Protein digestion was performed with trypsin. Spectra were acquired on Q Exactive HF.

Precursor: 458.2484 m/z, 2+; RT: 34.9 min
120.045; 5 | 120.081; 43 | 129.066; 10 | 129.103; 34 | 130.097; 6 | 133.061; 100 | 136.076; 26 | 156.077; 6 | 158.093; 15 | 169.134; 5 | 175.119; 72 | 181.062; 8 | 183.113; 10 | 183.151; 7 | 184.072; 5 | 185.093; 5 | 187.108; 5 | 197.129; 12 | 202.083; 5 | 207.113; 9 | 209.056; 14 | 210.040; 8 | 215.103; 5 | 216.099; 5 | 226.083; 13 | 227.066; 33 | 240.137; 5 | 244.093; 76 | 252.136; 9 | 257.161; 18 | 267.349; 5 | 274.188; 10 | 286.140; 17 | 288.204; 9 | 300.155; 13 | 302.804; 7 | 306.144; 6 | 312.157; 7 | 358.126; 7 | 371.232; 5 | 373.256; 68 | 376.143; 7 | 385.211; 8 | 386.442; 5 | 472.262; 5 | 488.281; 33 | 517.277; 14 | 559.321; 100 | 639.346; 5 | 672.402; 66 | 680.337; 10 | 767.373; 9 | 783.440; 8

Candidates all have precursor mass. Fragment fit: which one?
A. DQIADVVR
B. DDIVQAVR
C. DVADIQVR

Answer: A, DQIADVVR.

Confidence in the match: 99%
Assignments: y1-NH3 at 158.093 | y1 at 175.119 | int DV-CO at 187.108 | int DV at 215.103 | a2 at 216.099 | b2-H2O at 226.083 | b2-NH3 at 227.066 | b2 at 244.093 | y2-NH3 at 257.161 | y2 at 274.188 | int ADV at 286.140 | int IAD at 300.155 | y3 at 373.256 | int ADVV at 385.211 | y4 at 488.281 | y5 at 559.321 | y6 at 672.402 | y7-NH3 at 783.440